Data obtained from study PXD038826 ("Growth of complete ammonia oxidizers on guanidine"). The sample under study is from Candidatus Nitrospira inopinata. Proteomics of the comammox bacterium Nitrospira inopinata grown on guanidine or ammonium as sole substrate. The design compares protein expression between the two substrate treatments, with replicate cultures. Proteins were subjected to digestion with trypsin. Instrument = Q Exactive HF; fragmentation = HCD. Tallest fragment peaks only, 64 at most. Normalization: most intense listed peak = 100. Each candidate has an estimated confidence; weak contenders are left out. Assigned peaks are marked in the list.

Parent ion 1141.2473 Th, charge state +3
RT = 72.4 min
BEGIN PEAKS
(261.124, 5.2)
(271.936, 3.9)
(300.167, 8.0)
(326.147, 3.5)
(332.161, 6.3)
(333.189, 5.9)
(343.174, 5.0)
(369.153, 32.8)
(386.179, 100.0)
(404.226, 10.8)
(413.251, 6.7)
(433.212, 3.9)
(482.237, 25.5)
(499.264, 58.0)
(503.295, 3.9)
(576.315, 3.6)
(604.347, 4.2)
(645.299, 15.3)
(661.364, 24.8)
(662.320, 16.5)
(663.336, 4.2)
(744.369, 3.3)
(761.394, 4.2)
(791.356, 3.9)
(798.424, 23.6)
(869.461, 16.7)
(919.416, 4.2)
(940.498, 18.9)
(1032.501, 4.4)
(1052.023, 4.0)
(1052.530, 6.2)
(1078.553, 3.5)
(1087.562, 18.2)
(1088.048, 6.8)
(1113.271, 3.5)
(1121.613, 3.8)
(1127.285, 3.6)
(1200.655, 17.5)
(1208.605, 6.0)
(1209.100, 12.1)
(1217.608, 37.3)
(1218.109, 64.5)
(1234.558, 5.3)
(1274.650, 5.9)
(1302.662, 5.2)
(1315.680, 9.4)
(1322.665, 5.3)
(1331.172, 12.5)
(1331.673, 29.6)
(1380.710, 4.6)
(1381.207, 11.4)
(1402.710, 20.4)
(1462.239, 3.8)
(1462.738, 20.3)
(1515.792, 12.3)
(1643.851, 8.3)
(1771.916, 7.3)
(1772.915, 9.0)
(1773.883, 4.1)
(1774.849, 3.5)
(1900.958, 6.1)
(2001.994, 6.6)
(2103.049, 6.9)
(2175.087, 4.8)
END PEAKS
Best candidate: unassigned
Precursor neutral mass: 3420.720 Da